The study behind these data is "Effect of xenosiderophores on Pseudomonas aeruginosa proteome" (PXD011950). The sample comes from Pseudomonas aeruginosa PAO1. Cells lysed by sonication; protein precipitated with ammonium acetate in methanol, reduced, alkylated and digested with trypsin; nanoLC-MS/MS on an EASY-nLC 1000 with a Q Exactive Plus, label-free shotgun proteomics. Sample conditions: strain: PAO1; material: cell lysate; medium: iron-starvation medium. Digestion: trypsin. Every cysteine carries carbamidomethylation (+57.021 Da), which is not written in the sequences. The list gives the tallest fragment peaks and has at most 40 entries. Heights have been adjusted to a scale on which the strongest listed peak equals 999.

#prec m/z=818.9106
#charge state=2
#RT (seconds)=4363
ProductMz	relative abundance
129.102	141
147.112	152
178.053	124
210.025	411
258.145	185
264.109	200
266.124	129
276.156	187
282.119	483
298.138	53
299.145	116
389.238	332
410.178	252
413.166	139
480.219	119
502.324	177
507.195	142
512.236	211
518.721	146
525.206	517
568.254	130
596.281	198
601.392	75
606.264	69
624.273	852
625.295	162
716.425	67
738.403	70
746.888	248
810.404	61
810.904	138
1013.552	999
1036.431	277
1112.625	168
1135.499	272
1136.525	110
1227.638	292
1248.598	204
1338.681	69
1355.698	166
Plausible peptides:
* SGHQDVPAEDVIIEK	99%
Modified residues: none; Molecular formula: C70H113N19O26; Monoisotopic mass: 1635.8104 Da; Matched intensity: 87%; Bond coverage: 11 of 14; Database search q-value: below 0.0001; Precursor neutral mass: 1635.807 Da; Order not shown by the fragments: S1-G2, P7-E9
Peak annotations: y1+ (147.112) | y2+ (276.156) | y3+ (389.238) | y4+ (502.324) | y5+ (601.392) | y6+ (716.425) | y9+ (1013.552) | y10+ (1112.625) | y11+ (1227.638) | y12+ (1355.698) | y13++ (746.888) | b3+ (282.119) | b4+ (410.178) | b5+ (525.206) | b6+ (624.273) | b10+ (1036.431) | b10++ (518.721) | b11+ (1135.499) | b11++ (568.254) | b12+ (1248.598) | y1-H2O+ (129.102) | y2-H2O+ (258.145) | y12-NH3+ (1338.681) | b3-H2O+ (264.109) | b5-H2O+ (507.195) | b6-H2O+ (606.264) | a6+ (596.281) | p-NH3++ (810.404) | internal-HQ (266.124) | internal-PAE (298.138) | internal-PAED (413.166) | internal-HQDV (480.219) | internal-PAEDV (512.236)